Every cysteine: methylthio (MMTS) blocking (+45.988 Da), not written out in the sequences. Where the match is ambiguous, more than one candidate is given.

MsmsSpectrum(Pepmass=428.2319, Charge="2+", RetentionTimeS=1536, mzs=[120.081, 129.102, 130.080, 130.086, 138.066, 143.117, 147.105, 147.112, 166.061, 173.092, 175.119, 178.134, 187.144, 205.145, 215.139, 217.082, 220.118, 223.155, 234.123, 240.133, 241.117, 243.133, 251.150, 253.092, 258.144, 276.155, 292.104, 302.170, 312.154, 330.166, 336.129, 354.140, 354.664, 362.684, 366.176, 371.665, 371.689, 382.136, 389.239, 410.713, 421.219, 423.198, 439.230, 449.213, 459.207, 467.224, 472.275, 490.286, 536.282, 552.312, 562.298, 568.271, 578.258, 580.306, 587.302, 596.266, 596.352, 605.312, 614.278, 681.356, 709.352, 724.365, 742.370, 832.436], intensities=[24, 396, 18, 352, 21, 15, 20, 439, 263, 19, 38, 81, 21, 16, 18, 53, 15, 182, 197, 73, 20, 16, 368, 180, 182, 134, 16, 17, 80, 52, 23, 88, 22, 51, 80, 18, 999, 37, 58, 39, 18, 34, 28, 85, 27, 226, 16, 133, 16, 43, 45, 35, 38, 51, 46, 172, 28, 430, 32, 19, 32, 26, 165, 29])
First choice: LHDTLEK
Probability correct: 0.99
Modifications: none; Elemental formula: C37H62N10O13; Error: -0.6 ppm; Observed mass: 854.449 Da; Peptide ends: one end was not made by the enzyme
Peak assignments: y1 = 147.112 | y2 = 276.155 | y3 = 389.239 | y4 = 490.286 | y5 = 605.312 | y6 = 742.370 | y6(2+) = 371.689 | b2 = 251.150 | b3 = 366.176 | b4 = 467.224 | b5 = 580.306 | b6 = 709.352 | y1-H2O = 129.102 | y1-NH3 = 130.086 | y2-H2O = 258.144 | y4-H2O = 472.275 | y5-H2O = 587.302 | y6-H2O = 724.365 | y6-H2O(2+) = 362.684 | b4-H2O = 449.213 | b5-H2O = 562.298 | a2 = 223.155 | a4 = 439.230 | a5 = 552.312 | a6 = 681.356 | internal-TL-CO = 187.144 | internal-TL = 215.139 | internal-DT = 217.082 | internal-LE = 243.133 | internal-HD = 253.092 | internal-DTL-H2O = 312.154 | internal-DTL = 330.166 | internal-HDT-H2O = 336.129 | internal-HDT = 354.140 | internal-DTLE = 459.207

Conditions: The sample under study is from Marchantia polymorpha. The sample was digested using trypsin. MS/MS on Orbitrap Exploris 480, fragmentation by HCD.